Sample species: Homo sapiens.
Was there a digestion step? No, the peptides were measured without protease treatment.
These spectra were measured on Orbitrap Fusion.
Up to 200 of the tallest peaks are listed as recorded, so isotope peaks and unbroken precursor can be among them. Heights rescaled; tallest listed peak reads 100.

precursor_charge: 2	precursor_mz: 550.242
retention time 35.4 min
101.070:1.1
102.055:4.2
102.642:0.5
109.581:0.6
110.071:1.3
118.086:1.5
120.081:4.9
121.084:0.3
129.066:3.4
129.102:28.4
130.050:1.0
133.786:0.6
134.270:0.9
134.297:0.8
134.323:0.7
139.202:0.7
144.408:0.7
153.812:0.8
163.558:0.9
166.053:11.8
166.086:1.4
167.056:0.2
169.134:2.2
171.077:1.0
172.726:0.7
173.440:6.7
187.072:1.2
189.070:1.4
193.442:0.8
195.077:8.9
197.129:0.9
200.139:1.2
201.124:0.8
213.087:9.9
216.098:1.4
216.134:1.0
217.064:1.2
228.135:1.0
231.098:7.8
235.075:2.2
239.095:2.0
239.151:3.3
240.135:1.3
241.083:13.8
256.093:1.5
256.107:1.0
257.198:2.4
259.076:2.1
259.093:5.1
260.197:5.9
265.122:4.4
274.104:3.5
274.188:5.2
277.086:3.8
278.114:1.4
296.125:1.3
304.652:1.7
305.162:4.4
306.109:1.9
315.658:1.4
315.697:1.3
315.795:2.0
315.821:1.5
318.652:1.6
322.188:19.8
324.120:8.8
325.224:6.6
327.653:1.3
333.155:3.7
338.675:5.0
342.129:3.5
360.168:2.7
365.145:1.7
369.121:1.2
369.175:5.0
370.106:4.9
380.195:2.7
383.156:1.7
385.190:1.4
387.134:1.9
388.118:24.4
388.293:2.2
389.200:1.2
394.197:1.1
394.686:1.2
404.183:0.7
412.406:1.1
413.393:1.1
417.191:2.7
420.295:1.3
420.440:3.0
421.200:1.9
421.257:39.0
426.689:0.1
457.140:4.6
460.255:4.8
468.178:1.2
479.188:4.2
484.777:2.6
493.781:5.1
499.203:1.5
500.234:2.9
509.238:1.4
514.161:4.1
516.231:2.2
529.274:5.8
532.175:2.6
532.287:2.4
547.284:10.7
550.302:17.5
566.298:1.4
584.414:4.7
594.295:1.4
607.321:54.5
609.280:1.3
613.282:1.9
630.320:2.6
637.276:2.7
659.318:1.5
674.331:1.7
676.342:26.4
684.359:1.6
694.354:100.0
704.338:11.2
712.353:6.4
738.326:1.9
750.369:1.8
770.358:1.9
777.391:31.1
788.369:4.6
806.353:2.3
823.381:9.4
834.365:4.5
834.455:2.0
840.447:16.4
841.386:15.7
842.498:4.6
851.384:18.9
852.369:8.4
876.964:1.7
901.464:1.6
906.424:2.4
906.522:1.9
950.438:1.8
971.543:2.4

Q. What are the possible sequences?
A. EEM(+15.99)SGEVRF
Posterior probability: 99%
Alternatives: nothing close

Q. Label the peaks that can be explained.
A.
  102.055 a1
  120.081 Imm-F
  121.084 Imm-F isotope
  166.086 y1
  187.072 internal GE
  217.064 internal M(+15.99)S-H2O
  231.098 a2
  235.075 internal M(+15.99)S
  241.083 b2-H2O
  256.093 internal SGE-H2O
  259.076 internal EM(+15.99)-H2O
  259.093 b2
  274.104 internal SGE
  277.086 internal EM(+15.99)
  305.162 y2-NH3
  322.188 y2
  338.675 y6-H2O²⁺
  342.129 b3-CH4SO
  388.118 b3-H2O
  389.200 y7-CH4SO²⁺
  421.200 y7²⁺
  421.257 y3
  532.175 b5-H2O
  532.287 y4-H2O
  607.321 y5
  676.342 y6-H2O
  694.354 y6
  777.391 y7-CH4SO
  823.381 y7-H2O
  841.386 y7
Probable co-eluting peptide: KEEEPVKKI (2+, m/z 550.32): y2 260.197, y3 388.293, b4 516.231, y5 584.414, b5 613.282, b6 712.353, b7 840.447, y7 842.498, y8 971.543